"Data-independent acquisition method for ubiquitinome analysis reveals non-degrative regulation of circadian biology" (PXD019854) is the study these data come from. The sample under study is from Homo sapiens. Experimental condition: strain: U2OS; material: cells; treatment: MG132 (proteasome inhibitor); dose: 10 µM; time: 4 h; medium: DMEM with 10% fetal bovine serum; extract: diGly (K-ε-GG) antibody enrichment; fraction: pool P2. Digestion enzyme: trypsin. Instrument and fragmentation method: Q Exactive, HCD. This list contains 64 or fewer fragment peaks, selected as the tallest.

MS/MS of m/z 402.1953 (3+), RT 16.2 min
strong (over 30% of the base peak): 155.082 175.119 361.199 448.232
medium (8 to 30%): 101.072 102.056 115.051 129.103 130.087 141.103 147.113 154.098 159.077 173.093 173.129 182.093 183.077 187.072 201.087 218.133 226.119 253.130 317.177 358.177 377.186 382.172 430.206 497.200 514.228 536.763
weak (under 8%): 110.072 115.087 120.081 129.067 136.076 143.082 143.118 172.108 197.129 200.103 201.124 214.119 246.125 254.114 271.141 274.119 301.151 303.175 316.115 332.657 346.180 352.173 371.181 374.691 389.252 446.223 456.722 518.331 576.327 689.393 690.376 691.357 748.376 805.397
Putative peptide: QAAEDK(+114.04)SWR (confidence 99%)
Chemical formula: C50H77N17O18
Calculated mass: 1203.5632 Da
Precursor error: +0.7 ppm
Matched intensity: 40%
Ion assignments: y3+ = 448.23, y1+ = 175.12, y2+ = 361.20, immonium E = 102.06, b2-H2O+ = 182.09, b5-H2O+ = 497.20, b4-H2O+ = 382.17, b2-NH3+ = 183.08, b3-H2O+ = 253.13, a1+ = 101.07, b3-NH3+ = 254.11, b3+ = 271.14, a2+ = 172.11, b2+ = 200.10, y4+ = 690.38, int(AED) = 316.12, y5+ = 805.40